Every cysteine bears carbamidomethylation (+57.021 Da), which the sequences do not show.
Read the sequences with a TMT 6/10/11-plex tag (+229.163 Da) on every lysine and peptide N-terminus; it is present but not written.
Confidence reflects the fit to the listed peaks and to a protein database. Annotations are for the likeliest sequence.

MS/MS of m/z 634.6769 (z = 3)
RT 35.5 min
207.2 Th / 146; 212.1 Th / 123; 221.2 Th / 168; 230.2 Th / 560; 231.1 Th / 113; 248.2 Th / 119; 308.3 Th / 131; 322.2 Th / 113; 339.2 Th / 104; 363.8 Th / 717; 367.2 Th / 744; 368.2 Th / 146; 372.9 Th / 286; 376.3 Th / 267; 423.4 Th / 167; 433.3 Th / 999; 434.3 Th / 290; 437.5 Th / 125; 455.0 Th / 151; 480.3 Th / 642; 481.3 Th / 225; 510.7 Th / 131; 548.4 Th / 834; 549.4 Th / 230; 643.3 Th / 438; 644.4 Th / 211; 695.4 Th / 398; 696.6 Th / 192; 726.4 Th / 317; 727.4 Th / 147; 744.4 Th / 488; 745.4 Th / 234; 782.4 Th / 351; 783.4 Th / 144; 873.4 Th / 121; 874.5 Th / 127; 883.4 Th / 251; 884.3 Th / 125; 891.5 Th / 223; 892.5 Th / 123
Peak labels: y1 at 376.3, y2 at 433.3, y3 at 548.4, y4 at 695.4, y5 at 782.4, y6 at 883.4, b1 at 367.2, b2 at 480.3, b3 at 643.3, b3^2 at 322.2, b4 at 744.4, b4^2 at 372.9, b5 at 891.5, b5-H2O at 873.4, a1 at 339.2, b4-H2O or b10-H2O^2 at 726.4, b1 M+1 at 368.2, y2 M+1 at 434.3, b2 M+1 at 481.3, y3 M+1 at 549.4, b3 M+1 at 644.4, y4 M+1 at 696.6, b4 M+1 at 745.4, y5 M+1 at 783.4, y6 M+1 at 884.3, b5 M+1 at 892.5
Match: HIYTFQTSFDGK
Match confidence: very strong
Elemental formula: C83[13C]8H134N18[15N]2O24 | Error: -0.0 ppm | Backbone bonds with an ion: 11 of 11 | Precursor neutral mass: 1901.009 Da | Residues whose order the peaks leave open: none

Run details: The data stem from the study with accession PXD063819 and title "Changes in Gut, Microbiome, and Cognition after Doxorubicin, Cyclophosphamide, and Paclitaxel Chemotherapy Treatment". The material is from Mus musculus. Proteolysis: trypsin. Acquisition instrument: Orbitrap Eclipse. Expect fragment mass errors of up to 0.5 m/z.